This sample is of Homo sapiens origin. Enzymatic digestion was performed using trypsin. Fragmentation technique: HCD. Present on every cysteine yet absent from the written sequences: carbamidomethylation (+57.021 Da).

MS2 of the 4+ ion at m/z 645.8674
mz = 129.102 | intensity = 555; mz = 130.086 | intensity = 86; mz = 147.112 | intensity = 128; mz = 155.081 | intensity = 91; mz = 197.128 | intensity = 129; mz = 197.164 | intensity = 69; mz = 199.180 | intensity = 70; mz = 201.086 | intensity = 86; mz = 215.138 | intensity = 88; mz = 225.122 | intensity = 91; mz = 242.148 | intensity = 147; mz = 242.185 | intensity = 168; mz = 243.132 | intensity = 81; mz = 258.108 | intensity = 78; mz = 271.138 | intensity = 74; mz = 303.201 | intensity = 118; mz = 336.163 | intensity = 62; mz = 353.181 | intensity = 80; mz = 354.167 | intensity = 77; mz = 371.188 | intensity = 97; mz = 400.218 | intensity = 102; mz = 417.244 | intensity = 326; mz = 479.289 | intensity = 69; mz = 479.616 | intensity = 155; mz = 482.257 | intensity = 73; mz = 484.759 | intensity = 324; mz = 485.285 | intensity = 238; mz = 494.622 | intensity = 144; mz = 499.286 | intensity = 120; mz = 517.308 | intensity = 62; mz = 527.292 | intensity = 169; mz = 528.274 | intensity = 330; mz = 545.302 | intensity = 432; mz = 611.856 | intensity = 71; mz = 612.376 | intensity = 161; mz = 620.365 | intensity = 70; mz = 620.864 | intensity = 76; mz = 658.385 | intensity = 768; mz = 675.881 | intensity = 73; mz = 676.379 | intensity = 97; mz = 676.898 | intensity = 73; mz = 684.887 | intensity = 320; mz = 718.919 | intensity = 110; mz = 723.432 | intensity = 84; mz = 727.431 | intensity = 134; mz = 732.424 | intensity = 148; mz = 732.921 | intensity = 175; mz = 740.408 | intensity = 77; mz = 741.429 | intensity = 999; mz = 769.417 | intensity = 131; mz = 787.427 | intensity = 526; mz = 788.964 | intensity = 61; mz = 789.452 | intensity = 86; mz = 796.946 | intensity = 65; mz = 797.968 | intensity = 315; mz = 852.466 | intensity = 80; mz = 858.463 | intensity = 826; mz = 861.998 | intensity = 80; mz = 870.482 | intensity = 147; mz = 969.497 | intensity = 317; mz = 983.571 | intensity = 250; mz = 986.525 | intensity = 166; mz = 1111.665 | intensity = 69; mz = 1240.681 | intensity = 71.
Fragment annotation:
* 129.102 = y(1)-H2O
* 130.086 = y(1)-NH3
* 147.112 = y(1)
* 201.086 = internal AE
* 215.138 = internal EI-CO
* 225.122 = internal EI-H2O
* 242.148 = internal IQ
* 242.185 = b(2)
* 243.132 = internal EI
* 258.108 = internal QE
* 271.138 = internal NGV
* 303.201 = y(3)
* 353.181 = internal QEL-H2O
* 371.188 = internal QEL
* 400.218 = y(4)-NH3
* 417.244 = y(4)
* 484.759 = y(9)-H2O++
* 494.622 = b(12)+++
* 499.286 = internal ELKQ
* 528.274 = y(5)-NH3
* 545.302 = y(5)
* 611.856 = b(10)-NH3++
* 620.365 = b(10)++
* 620.864 = b(10)++ 13C
* 658.385 = y(6)
* 675.881 = b(11)-H2O++
* 676.379 = b(11)-NH3++
* 684.887 = b(11)++
* 723.432 = b(6)-H2O
* 732.424 = b(12)-H2O++
* 732.921 = b(12)-NH3++
* 741.429 = b(12)++
* 769.417 = y(7)-H2O
* 787.427 = y(7)
* 788.964 = b(13)-H2O++
* 789.452 = b(13)-NH3++
* 797.968 = b(13)++
* 858.463 = y(8)
* 861.998 = b(14)++
* 870.482 = b(7)
* 969.497 = y(9)-NH3
* 983.571 = b(8)
* 986.525 = y(9)
* 1111.665 = b(9)
Top hit: LKKEIEELKQELIQAEIQNGVK [firm]
Elemental formula: C114H198N30O37 | Monoisotopic mass: 2579.4534 Da | Backbone bonds with an ion: 15 of 21 | From protein: Aminoacyl tRNA synthase complex-interacting multifunctional protein 1 (AIMP1, Q12904)